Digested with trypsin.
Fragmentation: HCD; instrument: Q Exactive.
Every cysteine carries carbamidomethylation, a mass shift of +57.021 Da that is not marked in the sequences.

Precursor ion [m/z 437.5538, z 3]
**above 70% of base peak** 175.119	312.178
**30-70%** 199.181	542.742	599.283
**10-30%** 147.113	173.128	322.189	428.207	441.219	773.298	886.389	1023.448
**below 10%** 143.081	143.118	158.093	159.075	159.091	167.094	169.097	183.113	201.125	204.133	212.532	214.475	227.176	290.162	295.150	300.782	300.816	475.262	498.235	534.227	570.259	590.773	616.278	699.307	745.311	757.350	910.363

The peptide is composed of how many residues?
Length: 10 residues.

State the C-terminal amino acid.
Arginine, symbol R.

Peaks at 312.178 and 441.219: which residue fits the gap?
A difference of 129.041 is observed; it matches glutamate (E), residue mass 129.043.

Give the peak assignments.
175.119 -> y1 +R; 312.178 -> y2 +H; 441.219 -> y3 +E; 570.259 -> y4 +E; 699.307 -> y5 +E; 428.207 -> y6^2 +R; 542.742 -> y8^2 +ND; 599.283 -> y9^2 +L; 227.176 -> b2 +IL; 158.093 -> y1-NH3; 295.150 -> y2-NH3; 534.227 -> y8-NH3^2; 590.773 -> y9-NH3^2; 199.181 -> a2

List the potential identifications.
ILNDREEEHR
Confidence: confident, 99%
Other contenders: n/a

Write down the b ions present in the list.
b2.

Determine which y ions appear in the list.
y1, y2, y3, y4, y5, y6, y8 and y9.

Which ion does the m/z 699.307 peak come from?
It is y5 at m/z 699.307: the last 5 residues (EEEHR), charge 1+.

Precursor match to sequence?
Calc. m/z 437.5531, error +1.6 ppm.